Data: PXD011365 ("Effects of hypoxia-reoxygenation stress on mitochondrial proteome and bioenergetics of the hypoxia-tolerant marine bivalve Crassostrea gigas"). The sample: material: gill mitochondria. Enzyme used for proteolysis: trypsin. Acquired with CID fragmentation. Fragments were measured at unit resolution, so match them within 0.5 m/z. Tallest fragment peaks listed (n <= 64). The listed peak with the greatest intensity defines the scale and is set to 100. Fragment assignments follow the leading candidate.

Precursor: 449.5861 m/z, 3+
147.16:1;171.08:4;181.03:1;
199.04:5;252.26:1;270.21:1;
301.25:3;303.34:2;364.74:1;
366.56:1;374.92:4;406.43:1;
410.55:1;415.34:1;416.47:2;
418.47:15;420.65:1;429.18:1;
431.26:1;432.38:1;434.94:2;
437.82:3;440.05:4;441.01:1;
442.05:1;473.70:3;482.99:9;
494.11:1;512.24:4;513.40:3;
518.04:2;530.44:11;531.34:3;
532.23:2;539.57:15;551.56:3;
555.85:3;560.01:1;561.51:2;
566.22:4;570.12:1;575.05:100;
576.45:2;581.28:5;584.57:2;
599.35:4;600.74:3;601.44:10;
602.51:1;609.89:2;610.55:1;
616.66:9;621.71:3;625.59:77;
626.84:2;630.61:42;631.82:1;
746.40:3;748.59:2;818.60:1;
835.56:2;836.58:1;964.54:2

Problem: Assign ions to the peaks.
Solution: y3 +LRK 416.47, y4 +N 530.44, y5 +A 601.44, y5(2+) 301.25, y6(2+) +F 374.92, y7 +S 835.56, y7(2+) 418.47, y8 +E 964.54, y8(2+) 482.99, y9(2+) +L 539.57, y10(2+) +A 575.05, y11(2+) +T 625.59, b2 +PT 199.04, b5 +ALE 512.24, b6 +S 599.35, b7 +F 746.40, y11-H2O(2+) 616.66, b6-H2O 581.28, a2 171.08, y4+i 531.34, y5+i 602.51, y7+i 836.58

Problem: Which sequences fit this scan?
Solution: PTALESFANLRK
Conf.: confident
Also possible: -